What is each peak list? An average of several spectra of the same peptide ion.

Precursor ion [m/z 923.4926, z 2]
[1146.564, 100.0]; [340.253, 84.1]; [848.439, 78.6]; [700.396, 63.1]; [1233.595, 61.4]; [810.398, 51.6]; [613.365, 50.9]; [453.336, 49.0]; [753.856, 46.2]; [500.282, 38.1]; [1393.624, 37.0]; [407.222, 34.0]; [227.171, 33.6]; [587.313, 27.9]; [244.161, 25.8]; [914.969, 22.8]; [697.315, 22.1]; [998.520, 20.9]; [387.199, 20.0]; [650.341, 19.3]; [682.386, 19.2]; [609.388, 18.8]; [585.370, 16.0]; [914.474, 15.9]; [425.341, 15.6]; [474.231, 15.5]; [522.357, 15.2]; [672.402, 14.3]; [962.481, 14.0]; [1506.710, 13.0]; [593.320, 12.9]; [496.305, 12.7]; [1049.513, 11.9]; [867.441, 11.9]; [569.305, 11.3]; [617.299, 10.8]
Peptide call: ILILC[+57.0215]SPSNPTGSVYPK - 0.99
Monoisotopic mass: 1844.9706 Da
Explained intensity: 91%
Labelled peaks: y11 1146.564 | b3 340.253 | y8 848.439 | b6 700.396 | y12 1233.595 | y15++ 810.398 | b5 613.365 | b4 453.336 | y14++ 753.856 | int. LILC[+57.0215] 500.282 | y13 1393.624 | y3 407.222 | b2 227.171 | y2 244.161 | p-NH3++ 914.969 | y13++ 697.315 | b9 998.520 | int. ILC[+57.0215] 387.199 | y6 650.341 | b6-H2O 682.386 | a5 585.370 | p-H2O++ 914.474 | a4 425.341 | int. ILC[+57.0215]S 474.231 | a6 672.402 | y9 962.481 | y14 1506.710 | y5 593.320 | y10 1049.513 | y12++ 617.299

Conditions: The sample is from Zea mays. Fragmentation technique: CID.